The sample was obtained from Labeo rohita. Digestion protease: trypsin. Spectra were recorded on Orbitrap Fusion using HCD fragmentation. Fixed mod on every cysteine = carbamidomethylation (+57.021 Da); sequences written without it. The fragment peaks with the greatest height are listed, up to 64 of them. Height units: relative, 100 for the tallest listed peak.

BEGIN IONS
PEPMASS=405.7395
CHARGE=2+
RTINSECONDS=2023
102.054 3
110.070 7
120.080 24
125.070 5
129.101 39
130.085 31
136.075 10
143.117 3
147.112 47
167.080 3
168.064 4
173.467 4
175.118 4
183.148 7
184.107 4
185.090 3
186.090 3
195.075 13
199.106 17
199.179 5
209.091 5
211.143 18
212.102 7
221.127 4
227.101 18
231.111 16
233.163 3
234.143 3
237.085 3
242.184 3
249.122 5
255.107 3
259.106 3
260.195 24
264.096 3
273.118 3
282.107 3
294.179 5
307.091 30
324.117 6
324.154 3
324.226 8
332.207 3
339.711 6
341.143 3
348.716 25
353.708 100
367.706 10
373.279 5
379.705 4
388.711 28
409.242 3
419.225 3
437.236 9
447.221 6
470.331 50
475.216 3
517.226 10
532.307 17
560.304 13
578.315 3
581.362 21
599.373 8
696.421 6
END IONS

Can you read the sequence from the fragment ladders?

The precursor is at m/z 405.7395, its charge is 2+, and its neutral mass is 809.464 Da.

y series | from C-terminus | start H2O + H+ (19.018):
y1 147.112: +128.094 = K
y2 260.195: +113.083 = L/I
y3 373.279: +113.084 = L/I
y4 470.331: +97.052 = P
y5 599.373: +129.042 = E
y6 696.421: +97.048 = P
Intact peptide (MH+) less the final y ion: 114.05 = N

Here is the b series, read from the N-terminus and starting from a proton (1.007):
b2 212.102: +211.095 = a gap consistent with N + P
b3 341.143: +129.041 = E

The spectrum matches NPEPLIK, whose calculated mass is 809.465 Da. Note that the steps do not separate L from I.

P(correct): 0.99
Peak labels: [(147.112, "y1+"), (260.195, "y2+"), (373.279, "y3+"), (470.331, "y4+"), (599.373, "y5+"), (696.421, "y6+"), (348.716, "y6++"), (212.102, "b2+"), (341.143, "b3+"), (129.101, "y1-H2O+"), (130.085, "y1-NH3+"), (242.184, "y2-H2O+"), (581.362, "y5-H2O+"), (339.711, "y6-H2O++"), (195.075, "b2-NH3+"), (324.117, "b3-NH3+"), (184.107, "a2+"), (324.154, "int(PEP)"), (324.226, "int(PLI)"), (437.236, "int(PEPL)"), (102.054, "imm E")]